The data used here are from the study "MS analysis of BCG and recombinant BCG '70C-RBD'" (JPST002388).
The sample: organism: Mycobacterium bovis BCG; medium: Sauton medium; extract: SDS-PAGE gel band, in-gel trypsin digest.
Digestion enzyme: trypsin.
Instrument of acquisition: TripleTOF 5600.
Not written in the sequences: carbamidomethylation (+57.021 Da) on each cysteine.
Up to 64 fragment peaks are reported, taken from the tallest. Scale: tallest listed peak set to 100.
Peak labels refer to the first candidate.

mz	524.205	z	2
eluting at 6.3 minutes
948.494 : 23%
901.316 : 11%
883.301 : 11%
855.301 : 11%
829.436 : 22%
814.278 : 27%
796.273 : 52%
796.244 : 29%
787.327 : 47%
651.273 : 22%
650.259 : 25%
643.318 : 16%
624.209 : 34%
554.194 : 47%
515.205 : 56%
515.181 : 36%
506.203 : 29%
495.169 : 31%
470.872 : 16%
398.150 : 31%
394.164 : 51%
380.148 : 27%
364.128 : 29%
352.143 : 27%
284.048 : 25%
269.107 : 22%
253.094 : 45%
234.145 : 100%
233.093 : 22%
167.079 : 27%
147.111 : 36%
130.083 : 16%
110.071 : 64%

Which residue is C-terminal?
K (lysine).

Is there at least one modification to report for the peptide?
None to report.

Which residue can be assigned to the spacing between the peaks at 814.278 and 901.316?
The observed gap, 87.038, agrees with the residue mass of serine (S), 87.032.

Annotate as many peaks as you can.
  147.111 y(1) +K
  234.145 y(2) +S
  650.259 y(6)
  787.327 y(7) +H
  394.164 y(7)(2+)
  398.150 b(3) +EMH
  814.278 b(7)
  901.316 b(8) +S
  495.169 b(4)-H2O
  624.209 b(5)-H2O
  796.244 b(7)-H2O
  883.301 b(8)-H2O
  233.093 a(2)
  515.205 parent-H2O(2+)
  253.094 internal HD
  269.107 internal MH
  110.071 H immonium

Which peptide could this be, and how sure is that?
EMHDEGDSK
Assignment confidence: near certain, 99%
Competing matches: none found

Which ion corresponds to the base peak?
That's y(2) at m/z 234.145, in other words the last 2 residues (SK), charge 1+.

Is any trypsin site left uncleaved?
No missed sites.